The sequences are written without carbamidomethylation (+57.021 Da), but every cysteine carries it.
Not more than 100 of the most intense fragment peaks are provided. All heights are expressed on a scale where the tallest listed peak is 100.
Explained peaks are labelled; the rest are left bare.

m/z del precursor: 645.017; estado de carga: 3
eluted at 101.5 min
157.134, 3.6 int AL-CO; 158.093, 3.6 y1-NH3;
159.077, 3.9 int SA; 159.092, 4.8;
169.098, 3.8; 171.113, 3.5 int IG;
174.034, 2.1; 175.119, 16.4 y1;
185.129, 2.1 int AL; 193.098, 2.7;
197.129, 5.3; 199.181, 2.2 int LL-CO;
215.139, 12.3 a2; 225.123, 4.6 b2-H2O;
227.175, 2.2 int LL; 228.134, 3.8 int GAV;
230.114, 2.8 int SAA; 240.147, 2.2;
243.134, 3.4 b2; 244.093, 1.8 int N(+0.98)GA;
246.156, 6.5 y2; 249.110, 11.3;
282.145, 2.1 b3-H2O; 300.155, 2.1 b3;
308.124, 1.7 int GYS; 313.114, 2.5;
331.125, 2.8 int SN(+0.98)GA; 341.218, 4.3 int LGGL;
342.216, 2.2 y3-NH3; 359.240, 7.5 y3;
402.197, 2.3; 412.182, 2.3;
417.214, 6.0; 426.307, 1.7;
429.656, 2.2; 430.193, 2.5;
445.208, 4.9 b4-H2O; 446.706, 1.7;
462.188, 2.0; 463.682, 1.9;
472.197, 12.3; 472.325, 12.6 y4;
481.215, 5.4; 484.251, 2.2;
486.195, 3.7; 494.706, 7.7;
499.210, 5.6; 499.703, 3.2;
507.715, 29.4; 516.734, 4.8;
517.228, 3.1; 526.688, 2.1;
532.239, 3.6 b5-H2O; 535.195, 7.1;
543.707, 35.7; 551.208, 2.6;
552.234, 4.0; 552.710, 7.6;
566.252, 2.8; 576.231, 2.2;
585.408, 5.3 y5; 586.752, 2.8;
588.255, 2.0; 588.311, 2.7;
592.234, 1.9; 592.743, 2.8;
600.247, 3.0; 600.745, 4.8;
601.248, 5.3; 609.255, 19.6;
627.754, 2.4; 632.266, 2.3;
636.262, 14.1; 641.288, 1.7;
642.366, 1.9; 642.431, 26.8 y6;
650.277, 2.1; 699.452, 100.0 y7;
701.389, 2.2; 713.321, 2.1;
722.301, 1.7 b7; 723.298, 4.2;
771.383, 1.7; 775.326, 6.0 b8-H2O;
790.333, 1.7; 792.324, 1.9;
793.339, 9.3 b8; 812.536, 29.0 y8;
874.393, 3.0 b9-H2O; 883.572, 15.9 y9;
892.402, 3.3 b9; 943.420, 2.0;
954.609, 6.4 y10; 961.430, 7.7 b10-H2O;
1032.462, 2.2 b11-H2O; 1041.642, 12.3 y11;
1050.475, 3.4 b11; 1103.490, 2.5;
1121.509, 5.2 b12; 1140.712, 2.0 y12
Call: EIGYSN(+0.98)GAVSAALGGLLLAR
Match confidence: near certain
Mods: deamidation on N6 | Calculated mass: 1932.0316 Da | Share of listed intensity explained: 55% | Bond coverage: 15 of 19 | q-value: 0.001 | Stretches of unproven order: E1-I2, Y4-G7

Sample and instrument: This one is from Chlamydomonas reinhardtii. Enzyme: trypsin. MS/MS acquired on Orbitrap Exploris 480.